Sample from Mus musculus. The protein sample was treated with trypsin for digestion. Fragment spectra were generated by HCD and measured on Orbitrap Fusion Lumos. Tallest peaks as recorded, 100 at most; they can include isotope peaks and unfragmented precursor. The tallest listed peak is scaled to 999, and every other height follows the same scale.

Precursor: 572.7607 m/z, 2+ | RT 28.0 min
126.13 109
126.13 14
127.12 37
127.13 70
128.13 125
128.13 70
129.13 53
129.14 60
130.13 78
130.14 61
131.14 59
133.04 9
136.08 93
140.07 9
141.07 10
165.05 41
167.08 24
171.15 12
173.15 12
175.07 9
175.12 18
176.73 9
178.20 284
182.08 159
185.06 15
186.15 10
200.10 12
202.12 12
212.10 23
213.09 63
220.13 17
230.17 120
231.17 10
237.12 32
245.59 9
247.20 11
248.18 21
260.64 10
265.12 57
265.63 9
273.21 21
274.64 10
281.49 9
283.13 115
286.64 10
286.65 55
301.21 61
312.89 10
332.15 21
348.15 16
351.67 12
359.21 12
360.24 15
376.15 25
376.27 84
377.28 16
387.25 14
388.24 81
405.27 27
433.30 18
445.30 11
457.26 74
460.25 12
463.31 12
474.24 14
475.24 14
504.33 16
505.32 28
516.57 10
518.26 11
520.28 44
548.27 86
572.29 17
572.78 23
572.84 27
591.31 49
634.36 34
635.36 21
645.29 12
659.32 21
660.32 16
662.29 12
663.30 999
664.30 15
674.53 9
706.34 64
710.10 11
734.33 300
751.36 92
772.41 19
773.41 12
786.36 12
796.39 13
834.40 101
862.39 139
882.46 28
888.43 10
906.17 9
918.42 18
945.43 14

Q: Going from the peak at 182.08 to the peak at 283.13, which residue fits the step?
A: For a gap of 101.05, the match is threonine (T), with residue mass 101.05.

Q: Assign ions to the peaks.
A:
mz,ion
182.08,y1
283.13,y2
301.21,b1
388.24,b2
548.27,b3
663.30,b4
734.33,b5
862.39,b6
265.12,y2-H2O
645.29,b4-H2O
945.43,b7-H2O
273.21,a1
360.24,a2
520.28,a3
706.34,a5
834.40,a6
200.10,int(AQ)
133.04,imm(C(cam))
136.08,imm(Y)
230.17,whole tag
126.13,tag reporter
126.13,tag reporter
127.12,tag reporter
127.13,tag reporter
128.13,tag reporter
128.13,tag reporter
129.13,tag reporter
129.14,tag reporter
130.13,tag reporter
130.14,tag reporter
131.14,tag reporter
231.17,whole tag iso1
664.30,b4 iso1

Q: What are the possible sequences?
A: (+229.16)-ASC(+57.02)DAQTY
ID confidence: 99%

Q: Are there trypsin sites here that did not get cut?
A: There are none.

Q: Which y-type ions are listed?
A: y1 and y2.

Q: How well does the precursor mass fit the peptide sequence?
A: The expected m/z is 572.7607, making the error -0.1 ppm.

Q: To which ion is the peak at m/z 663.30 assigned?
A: The ion b4 accounts for m/z 663.30: the first 4 residues (ASCD), charge 1+.